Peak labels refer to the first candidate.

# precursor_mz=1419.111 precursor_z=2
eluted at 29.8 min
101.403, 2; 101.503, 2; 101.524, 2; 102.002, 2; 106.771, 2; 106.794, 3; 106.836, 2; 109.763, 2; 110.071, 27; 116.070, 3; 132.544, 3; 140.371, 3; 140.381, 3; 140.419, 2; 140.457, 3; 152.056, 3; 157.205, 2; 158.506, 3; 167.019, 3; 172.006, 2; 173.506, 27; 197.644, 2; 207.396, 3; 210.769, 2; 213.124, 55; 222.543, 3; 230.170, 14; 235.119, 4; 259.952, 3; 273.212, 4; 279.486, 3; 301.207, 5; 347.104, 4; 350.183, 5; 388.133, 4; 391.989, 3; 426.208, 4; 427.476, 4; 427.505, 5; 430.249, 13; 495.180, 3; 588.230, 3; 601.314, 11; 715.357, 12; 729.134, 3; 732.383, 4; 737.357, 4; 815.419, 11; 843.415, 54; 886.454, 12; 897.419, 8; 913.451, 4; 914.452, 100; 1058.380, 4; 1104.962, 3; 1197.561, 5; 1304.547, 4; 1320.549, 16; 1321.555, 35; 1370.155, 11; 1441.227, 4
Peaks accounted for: y1 = 116.070, y2 = 213.124, y3 = 350.183, y7 = 737.357, b1 = 301.207, b2 = 430.249, b4 = 601.314, b5 = 715.357, b6 = 843.415, b7 = 914.452, b10 = 1197.561, b7-NH3 = 897.419, b22-NH3++ = 1304.547, a1 = 273.212, a6 = 815.419, a7 = 886.454, internal HP = 235.119, internal EEE = 388.133, immonium H = 110.071, tag ion = 230.170
Proposed peptide: (tmt)-AEGNNQAPGEEEEEEEEATNTHPP
Confidence in the match: 90%
Formula: C112[13C]4H174N31[15N]O51
Theoretical neutral mass: 2836.2110 Da
Cleavages seen: 11 of 23
From protein: Chromogranin-A (CHGA, P10645)
Protein's organism: Homo sapiens
Observed mass: 2836.207 Da
Specificity: one end was not made by the enzyme
Order taken from the database: G3-N4, P8-E10, A18-T21

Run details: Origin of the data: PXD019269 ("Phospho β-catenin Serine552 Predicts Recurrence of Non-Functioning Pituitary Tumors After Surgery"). The biological material was derived from Homo sapiens. Conditions of this sample: material: pituitary tumour tissue; clinical group: non-functioning pituitary tumour; extract: TiO2 phosphopeptide enrichment; tmt channels: non-invasive/non-recurrent (126), invasive (127, 129), recurrent (130); fraction: bRPLC fraction 6. Protein cleavage by trypsin. MS2 spectra: HCD, acquired on LTQ Orbitrap.